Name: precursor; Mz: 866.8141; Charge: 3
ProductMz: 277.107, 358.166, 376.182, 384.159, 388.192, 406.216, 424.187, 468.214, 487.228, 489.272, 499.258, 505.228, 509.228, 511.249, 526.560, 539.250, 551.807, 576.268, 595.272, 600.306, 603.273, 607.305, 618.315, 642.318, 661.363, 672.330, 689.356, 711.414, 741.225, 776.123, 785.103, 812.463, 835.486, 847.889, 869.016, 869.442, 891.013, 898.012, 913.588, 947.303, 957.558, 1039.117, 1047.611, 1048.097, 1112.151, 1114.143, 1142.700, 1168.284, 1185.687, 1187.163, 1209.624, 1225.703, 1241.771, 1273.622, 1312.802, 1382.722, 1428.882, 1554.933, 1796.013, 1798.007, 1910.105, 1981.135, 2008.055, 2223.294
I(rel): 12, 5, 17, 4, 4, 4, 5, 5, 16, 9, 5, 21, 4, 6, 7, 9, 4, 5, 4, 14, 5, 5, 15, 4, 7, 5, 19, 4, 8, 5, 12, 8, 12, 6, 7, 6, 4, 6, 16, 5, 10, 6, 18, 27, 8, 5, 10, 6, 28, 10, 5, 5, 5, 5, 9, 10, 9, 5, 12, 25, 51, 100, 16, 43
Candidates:
- EVFEIALQNEIAVTQAINK[Carbamidomethyl]VIAK (35%)
Measured neutral mass: 2597.420 Da
Matched peaks: 376.182 -> b3, 487.228 -> b4-H2O, 489.272 -> int VFEI, 505.228 -> b4, 600.306 -> b5-H2O, 618.315 -> b5, 661.363 -> a6, 689.356 -> b6, 913.588 -> y8, 1039.117 -> y19-NH3^2+, 1047.611 -> y19^2+, 1112.151 -> y20^2+, 1142.700 -> y10, 1185.687 -> y21^2+, 1241.771 -> y11, 1312.802 -> y12, 1554.933 -> y14, 1910.105 -> y17, 1981.135 -> y18, 2223.294 -> y20

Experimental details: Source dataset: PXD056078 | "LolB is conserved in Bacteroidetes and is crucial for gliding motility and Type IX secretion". Organism: Flavobacterium johnsoniae. Peptides were generated by digestion with trypsin. Tandem mass spectra were obtained on timsTOF Pro.